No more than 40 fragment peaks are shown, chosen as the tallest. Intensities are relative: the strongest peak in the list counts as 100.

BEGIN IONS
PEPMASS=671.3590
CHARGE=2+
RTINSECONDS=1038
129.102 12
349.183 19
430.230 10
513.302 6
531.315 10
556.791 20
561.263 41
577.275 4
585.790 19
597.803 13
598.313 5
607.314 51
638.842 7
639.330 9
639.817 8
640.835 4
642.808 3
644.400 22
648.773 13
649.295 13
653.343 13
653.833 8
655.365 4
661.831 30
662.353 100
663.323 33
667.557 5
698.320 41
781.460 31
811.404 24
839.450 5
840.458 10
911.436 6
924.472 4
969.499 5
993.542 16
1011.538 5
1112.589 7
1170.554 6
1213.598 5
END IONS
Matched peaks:
| m/z | ion |
|---|---|
| 349.183 | y3 |
| 513.302 | b5-H2O |
| 531.315 | b5 |
| 556.791 | y10²⁺ |
| 561.263 | y5 |
| 598.313 | y11-H2O²⁺ |
| 607.314 | y11²⁺ |
| 644.400 | b6 |
| 662.353 | parent-H2O²⁺ |
| 698.320 | y6 |
| 781.460 | b7 |
| 811.404 | y7 |
| 993.542 | b9 |
| 1011.538 | y9 |
| 1112.589 | y10 |
| 1213.598 | y11 |
Interpretation: KTTSLLHPDSSR
Estimated probability: 0.99
Other contenders: nothing close
Modifications: none; Molecular formula: C56H96N18O20; Precursor mass error: -1.0 ppm; Matched intensity: 62%; Bond coverage: 7 of 11; Residues the ladder does not order: S4-L5, P8-D9, S10-R12

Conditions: Experimental condition: run type: standard. For these spectra the fragmentation method was HCD. Source: synthetic peptides.